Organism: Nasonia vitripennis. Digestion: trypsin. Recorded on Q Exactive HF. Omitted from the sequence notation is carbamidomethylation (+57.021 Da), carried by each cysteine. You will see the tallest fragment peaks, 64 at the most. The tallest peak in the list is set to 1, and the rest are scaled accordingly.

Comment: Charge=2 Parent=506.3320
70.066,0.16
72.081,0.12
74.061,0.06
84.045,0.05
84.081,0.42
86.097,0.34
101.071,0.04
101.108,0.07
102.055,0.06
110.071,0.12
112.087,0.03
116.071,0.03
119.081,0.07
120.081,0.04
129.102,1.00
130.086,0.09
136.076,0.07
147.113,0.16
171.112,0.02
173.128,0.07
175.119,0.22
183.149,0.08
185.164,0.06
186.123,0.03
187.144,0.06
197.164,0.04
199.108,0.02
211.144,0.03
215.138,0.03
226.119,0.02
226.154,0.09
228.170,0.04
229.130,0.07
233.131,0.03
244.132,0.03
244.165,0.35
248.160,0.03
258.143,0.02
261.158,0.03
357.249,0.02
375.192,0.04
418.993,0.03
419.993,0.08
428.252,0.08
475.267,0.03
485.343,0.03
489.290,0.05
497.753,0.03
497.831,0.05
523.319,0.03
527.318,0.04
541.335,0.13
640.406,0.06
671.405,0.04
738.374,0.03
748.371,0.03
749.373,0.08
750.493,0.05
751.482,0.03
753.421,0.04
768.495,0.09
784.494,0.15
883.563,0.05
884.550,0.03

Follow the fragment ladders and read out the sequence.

In neutral form, the 2+ precursor at m/z 506.3320 has a mass of 1010.649 Da.

Reading the y ions from the C-terminus, with water plus a proton (19.018) as the start:
y1 147.113: +128.095 = K
y2 244.165: +97.052 = P
y3 357.249: +113.084 = L/I
y4 485.343: +128.094 = K
y? 671.405: +186.062 = tentatively W, or A + D, or E + G, order unknown
y? 784.494: +113.089 = L/I
y? 883.563: +99.069 = V
Mass difference, last y ion to MH+: 128.09 = K

The b-ion series, read from the N-terminus, with a start of 1.007 (one proton):
b2 228.170: +227.163 = tentatively K + V, order unknown
b? 527.318: +299.148 = tentatively L/I + W, order unknown
b? 768.495: +241.177 = tentatively K + L/I, order unknown
From: last b ion; to: whole peptide (MH+ - H2O); difference: 225.15 = tentatively K + P, order unknown

So far the sequence reads KVL<186.062>KLPK, with masses in place of the unread parts. Leu and Ile weigh the same, so both are written L.

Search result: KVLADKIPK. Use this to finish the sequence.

186.062 Da is AD, whose residues add up to 186.064.
Its calculated mass is 1010.649 Da, and the precursor gives 1010.649.

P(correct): 99%
Fragment ions:
70.066: imm. P
72.081: imm. V
84.081: imm. K-NH3
86.097: imm. L/I
101.108: a1
129.102: y1-H2O
130.086: y1-NH3
147.113: y1
211.144: b2-NH3
226.154: y2-H2O
228.170: b2
244.165: y2
357.249: y3
428.252: internal-LADK
485.343: y4
527.318: b5
671.405: y6
750.493: b7-H2O
768.495: b7
784.494: y7
883.563: y8